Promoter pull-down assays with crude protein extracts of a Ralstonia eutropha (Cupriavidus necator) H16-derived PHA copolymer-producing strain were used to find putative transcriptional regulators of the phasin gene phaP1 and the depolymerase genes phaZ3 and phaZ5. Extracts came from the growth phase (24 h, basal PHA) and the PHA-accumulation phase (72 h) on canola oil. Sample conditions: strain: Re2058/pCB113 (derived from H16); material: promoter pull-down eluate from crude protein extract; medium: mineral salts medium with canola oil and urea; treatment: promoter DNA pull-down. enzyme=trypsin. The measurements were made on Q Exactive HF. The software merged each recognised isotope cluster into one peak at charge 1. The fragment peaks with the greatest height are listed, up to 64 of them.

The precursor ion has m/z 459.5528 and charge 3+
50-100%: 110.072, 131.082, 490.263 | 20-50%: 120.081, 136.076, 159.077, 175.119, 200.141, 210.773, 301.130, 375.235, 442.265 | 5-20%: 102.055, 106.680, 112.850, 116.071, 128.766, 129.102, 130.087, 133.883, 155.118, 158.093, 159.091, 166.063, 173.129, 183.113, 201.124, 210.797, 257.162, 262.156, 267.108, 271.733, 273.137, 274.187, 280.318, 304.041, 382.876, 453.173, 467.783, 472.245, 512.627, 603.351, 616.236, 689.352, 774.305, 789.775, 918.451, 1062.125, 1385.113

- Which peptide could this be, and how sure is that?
  SAYHEADIDTVR
Conf.: 99%
Not ruled out: none

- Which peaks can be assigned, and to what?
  [(175.119, "y(1)"), (274.187, "y(2)"), (375.235, "y(3)"), (490.263, "y(4)"), (603.351, "y(5)"), (918.451, "y(8)"), (159.077, "b(2)"), (774.305, "b(7)"), (158.093, "y(1)-NH3"), (257.162, "y(2)-NH3"), (131.082, "a(2)"), (173.129, "int TV-CO"), (183.113, "int TV-H2O"), (201.124, "int TV"), (267.108, "int HE"), (273.137, "int YH-CO"), (301.130, "int YH"), (453.173, "int HEAD"), (102.055, "imm. E"), (110.072, "imm. H"), (136.076, "imm. Y")]